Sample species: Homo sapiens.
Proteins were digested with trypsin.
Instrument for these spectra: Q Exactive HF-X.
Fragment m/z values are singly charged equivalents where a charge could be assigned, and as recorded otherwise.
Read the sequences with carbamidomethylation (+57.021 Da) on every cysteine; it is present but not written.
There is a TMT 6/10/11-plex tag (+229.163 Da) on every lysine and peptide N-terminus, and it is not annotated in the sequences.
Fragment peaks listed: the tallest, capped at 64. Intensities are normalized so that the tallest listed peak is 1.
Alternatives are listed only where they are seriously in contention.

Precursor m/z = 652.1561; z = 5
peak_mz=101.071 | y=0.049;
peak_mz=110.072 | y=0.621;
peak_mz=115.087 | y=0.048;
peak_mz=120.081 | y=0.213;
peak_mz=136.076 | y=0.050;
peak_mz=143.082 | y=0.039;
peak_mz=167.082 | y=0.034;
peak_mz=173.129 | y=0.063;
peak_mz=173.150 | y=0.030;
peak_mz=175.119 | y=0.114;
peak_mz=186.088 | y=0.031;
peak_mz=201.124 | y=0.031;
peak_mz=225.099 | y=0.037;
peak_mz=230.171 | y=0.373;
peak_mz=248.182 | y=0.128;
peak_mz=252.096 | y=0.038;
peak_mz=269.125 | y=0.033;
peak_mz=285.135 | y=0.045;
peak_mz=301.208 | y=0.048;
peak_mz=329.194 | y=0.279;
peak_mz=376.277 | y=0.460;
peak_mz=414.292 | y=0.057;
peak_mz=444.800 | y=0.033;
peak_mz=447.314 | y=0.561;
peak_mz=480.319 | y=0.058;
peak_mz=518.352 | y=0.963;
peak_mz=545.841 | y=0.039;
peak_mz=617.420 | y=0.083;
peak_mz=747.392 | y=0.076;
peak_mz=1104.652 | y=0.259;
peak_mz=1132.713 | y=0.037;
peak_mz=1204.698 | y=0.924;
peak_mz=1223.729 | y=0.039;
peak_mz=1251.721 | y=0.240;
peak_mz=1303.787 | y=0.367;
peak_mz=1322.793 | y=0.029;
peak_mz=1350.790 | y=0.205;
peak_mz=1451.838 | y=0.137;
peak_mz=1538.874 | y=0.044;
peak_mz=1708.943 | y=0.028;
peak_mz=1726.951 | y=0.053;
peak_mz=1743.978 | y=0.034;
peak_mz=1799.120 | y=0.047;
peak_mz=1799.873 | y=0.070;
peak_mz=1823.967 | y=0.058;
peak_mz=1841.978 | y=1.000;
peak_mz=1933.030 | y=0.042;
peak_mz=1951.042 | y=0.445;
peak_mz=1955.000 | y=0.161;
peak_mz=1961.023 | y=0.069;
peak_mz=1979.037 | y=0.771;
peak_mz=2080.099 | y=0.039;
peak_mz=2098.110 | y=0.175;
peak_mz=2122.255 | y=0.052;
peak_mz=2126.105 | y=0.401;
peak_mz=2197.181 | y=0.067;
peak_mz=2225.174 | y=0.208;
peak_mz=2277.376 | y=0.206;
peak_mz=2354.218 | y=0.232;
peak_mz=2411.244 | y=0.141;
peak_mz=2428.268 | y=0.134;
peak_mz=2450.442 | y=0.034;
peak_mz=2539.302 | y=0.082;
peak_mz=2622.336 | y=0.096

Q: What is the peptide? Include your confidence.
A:
1. AIMSDKFVTSTSDHFVEGQTVAAK - almost certain

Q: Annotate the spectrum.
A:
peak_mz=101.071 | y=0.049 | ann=imm. Q;
peak_mz=110.072 | y=0.621 | ann=imm. H;
peak_mz=115.087 | y=0.048 | ann=int AA-CO;
peak_mz=120.081 | y=0.213 | ann=imm. F;
peak_mz=136.076 | y=0.050 | ann=unassigned;
peak_mz=143.082 | y=0.039 | ann=int AA;
peak_mz=167.082 | y=0.034 | ann=unassigned;
peak_mz=173.129 | y=0.063 | ann=int VT-CO;
peak_mz=173.150 | y=0.030 | ann=unassigned;
peak_mz=175.119 | y=0.114 | ann=unassigned;
peak_mz=186.088 | y=0.031 | ann=int GQ;
peak_mz=201.124 | y=0.031 | ann=int VT;
peak_mz=225.099 | y=0.037 | ann=unassigned;
peak_mz=230.171 | y=0.373 | ann=whole tag;
peak_mz=248.182 | y=0.128 | ann=unassigned;
peak_mz=252.096 | y=0.038 | ann=unassigned;
peak_mz=269.125 | y=0.033 | ann=unassigned;
peak_mz=285.135 | y=0.045 | ann=int HF;
peak_mz=301.208 | y=0.048 | ann=b1;
peak_mz=329.194 | y=0.279 | ann=unassigned;
peak_mz=376.277 | y=0.460 | ann=y1;
peak_mz=414.292 | y=0.057 | ann=b2;
peak_mz=444.800 | y=0.033 | ann=unassigned;
peak_mz=447.314 | y=0.561 | ann=y2;
peak_mz=480.319 | y=0.058 | ann=unassigned;
peak_mz=518.352 | y=0.963 | ann=y3;
peak_mz=545.841 | y=0.039 | ann=unassigned;
peak_mz=617.420 | y=0.083 | ann=y4;
peak_mz=747.392 | y=0.076 | ann=b5;
peak_mz=1104.652 | y=0.259 | ann=b6;
peak_mz=1132.713 | y=0.037 | ann=unassigned;
peak_mz=1204.698 | y=0.924 | ann=unassigned;
peak_mz=1223.729 | y=0.039 | ann=a7;
peak_mz=1251.721 | y=0.240 | ann=b7;
peak_mz=1303.787 | y=0.367 | ann=unassigned;
peak_mz=1322.793 | y=0.029 | ann=a8;
peak_mz=1350.790 | y=0.205 | ann=b8;
peak_mz=1451.838 | y=0.137 | ann=b9;
peak_mz=1538.874 | y=0.044 | ann=b10;
peak_mz=1708.943 | y=0.028 | ann=b12-H2O;
peak_mz=1726.951 | y=0.053 | ann=b12;
peak_mz=1743.978 | y=0.034 | ann=unassigned;
peak_mz=1799.120 | y=0.047 | ann=unassigned;
peak_mz=1799.873 | y=0.070 | ann=unassigned;
peak_mz=1823.967 | y=0.058 | ann=b13-H2O;
peak_mz=1841.978 | y=1.000 | ann=b13;
peak_mz=1933.030 | y=0.042 | ann=unassigned;
peak_mz=1951.042 | y=0.445 | ann=a14;
peak_mz=1955.000 | y=0.161 | ann=unassigned;
peak_mz=1961.023 | y=0.069 | ann=b14-H2O;
peak_mz=1979.037 | y=0.771 | ann=b14;
peak_mz=2080.099 | y=0.039 | ann=unassigned;
peak_mz=2098.110 | y=0.175 | ann=a15;
peak_mz=2122.255 | y=0.052 | ann=unassigned;
peak_mz=2126.105 | y=0.401 | ann=b15;
peak_mz=2197.181 | y=0.067 | ann=a16;
peak_mz=2225.174 | y=0.208 | ann=b16;
peak_mz=2277.376 | y=0.206 | ann=unassigned;
peak_mz=2354.218 | y=0.232 | ann=b17;
peak_mz=2411.244 | y=0.141 | ann=b18;
peak_mz=2428.268 | y=0.134 | ann=unassigned;
peak_mz=2450.442 | y=0.034 | ann=unassigned;
peak_mz=2539.302 | y=0.082 | ann=b19;
peak_mz=2622.336 | y=0.096 | ann=b20-H2O

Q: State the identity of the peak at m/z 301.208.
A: At m/z 301.208: b1, corresponding to the first residue (A), charge 1+.